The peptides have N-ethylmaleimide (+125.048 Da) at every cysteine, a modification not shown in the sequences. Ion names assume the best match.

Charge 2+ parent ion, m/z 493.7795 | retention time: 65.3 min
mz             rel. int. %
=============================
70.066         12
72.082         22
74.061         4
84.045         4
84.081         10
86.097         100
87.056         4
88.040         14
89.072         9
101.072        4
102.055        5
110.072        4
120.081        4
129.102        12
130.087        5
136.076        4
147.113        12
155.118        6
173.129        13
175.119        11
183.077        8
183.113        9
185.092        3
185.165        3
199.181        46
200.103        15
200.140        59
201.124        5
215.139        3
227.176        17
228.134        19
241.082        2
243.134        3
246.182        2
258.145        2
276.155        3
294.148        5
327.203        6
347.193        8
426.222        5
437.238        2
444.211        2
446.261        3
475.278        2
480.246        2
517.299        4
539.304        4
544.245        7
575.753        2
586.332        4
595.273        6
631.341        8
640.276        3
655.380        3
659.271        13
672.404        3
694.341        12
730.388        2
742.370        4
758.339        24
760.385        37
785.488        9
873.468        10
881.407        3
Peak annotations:
147.11,y1 +K
276.16,y2 +E
347.19,y3 +A
446.26,y4 +V
517.30,y5 +A
631.34,y6 +N
760.39,y7 +E
873.47,y8 +L
437.24,y8++
227.18,b2 +LL
129.10,y1-H2O
130.09,y1-NH3
258.15,y2-H2O
742.37,y7-H2O
199.18,a2
215.14,int LE-CO
243.13,int LE
72.08,immonium V
84.05,immonium E-H2O
84.08,immonium K-NH3
86.10,immonium L/I
87.06,immonium N
102.06,immonium E
Assignment: LLENAVAEK (0.99)
Mods: none; Molecular formula: C43H75N11O15; Theoretical neutral mass: 985.5444 Da; Bonds covered: 8 of 8; Protein: Structural maintenance of chromosomes protein 5 (SMC5, Q7YU66); Position in protein: 294-302; Species: Drosophila melanogaster; Measured neutral mass: 985.544 Da
Probable second peptide in the scan: NLVDSYM(+15.99)K [z=2] - b2 228.13, y2 294.15, b3 327.20, y4 544.25, y5 659.27, y6 758.34

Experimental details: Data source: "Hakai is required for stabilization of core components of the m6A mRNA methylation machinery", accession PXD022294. The biological material was derived from Drosophila melanogaster. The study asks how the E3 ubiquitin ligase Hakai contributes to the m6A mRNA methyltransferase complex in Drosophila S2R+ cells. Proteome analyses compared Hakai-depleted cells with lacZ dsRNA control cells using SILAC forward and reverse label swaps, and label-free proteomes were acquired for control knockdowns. Conditions of this sample: strain: S2R+; material: cells; genotype: control knockdown (lacZ dsRNA). Proteins were cut into peptides with trypsin. Mass spectrometer Q Exactive Plus, fragmentation HCD.